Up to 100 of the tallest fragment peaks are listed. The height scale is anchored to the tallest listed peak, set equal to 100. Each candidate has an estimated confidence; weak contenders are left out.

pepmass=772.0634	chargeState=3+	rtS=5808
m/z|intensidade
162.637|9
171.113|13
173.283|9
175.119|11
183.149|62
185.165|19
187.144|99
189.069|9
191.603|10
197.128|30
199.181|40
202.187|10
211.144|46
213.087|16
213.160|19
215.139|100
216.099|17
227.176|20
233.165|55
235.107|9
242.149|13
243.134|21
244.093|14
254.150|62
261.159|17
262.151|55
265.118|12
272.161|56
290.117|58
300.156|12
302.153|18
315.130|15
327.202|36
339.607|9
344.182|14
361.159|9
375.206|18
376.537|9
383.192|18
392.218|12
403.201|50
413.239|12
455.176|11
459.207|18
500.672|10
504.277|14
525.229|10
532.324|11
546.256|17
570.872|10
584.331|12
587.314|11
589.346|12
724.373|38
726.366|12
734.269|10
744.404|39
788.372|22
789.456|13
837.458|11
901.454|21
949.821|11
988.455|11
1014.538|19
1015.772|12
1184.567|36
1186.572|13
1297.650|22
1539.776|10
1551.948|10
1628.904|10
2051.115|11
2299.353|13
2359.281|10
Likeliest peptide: ITGMLLEIDNAELLHM(ox)LESR
Posterior probability: 90%
Modifications: oxidation on M16
Share of listed intensity explained: 43%
Cleavages seen: 9 of 19
Observed mass: 2313.168 Da
Peak identities: {"y1+": 175.119, "a2+": 187.144, "b2-H2O+": 197.128, "b2+": 215.139, "b3-H2O+": 254.150, "y2+": 262.151, "b3+": 272.161, "internal-TGM": 290.117, "internal-GML": 302.153, "internal-NAE": 315.130, "a4+": 375.206, "b4+": 403.201, "y4+": 504.277, "y5-CH4SO+": 587.314, "y6-CH4SO+": 724.373, "y6+": 788.372, "y7-CH4SO+": 837.458, "y7+": 901.454, "y8+": 1014.538}

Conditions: The proteins were cleaved with trypsin. The data come from Q Exactive.